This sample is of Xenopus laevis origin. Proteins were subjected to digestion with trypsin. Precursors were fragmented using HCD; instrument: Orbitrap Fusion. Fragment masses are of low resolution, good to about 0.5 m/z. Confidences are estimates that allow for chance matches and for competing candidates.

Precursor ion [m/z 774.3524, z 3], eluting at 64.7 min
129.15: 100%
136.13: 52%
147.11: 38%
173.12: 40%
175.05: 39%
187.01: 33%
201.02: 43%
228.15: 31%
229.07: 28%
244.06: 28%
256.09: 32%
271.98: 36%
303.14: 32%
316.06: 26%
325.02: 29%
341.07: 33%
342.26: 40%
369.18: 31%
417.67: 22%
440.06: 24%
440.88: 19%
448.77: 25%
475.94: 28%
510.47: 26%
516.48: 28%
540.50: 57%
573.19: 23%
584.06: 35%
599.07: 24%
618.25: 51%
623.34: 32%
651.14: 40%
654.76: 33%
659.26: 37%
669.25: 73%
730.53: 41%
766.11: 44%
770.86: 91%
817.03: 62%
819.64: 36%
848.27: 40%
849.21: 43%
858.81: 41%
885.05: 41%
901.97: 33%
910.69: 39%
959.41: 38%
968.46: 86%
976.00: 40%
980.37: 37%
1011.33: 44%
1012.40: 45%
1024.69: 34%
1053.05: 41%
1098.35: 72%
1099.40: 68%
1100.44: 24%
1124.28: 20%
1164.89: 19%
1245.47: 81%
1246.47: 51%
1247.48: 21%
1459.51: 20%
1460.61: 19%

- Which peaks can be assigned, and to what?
  - y10, 1245.47
- y9, 1098.35
- Imm-Y, 136.13
- y10 isotope, 1246.47
- y5, 618.25
- y8, 1011.33
- y12++, 730.53
- y7, 848.27
- y1, 175.05
- y16++, 910.69
- y18++, 1024.69
- b2, 187.01
- y10++, 623.34
- y2, 303.14
- y11+++, 448.77
- y12, 1459.51
- y12 isotope, 1460.61

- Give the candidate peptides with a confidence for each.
  EGSLDSTATDVFSYTEEGEKR, 99%

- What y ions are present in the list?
  y1, y2, y5, y7, y8, y9, y10, y11, y12, y16 and y18.

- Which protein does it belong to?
  26S proteasome non-ATPase regulatory subunit 12 (XELAEV_18044260mg, A0A974BYQ1), residues 329 to 349 (other genes whose proteins hold it: 1).

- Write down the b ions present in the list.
  b2.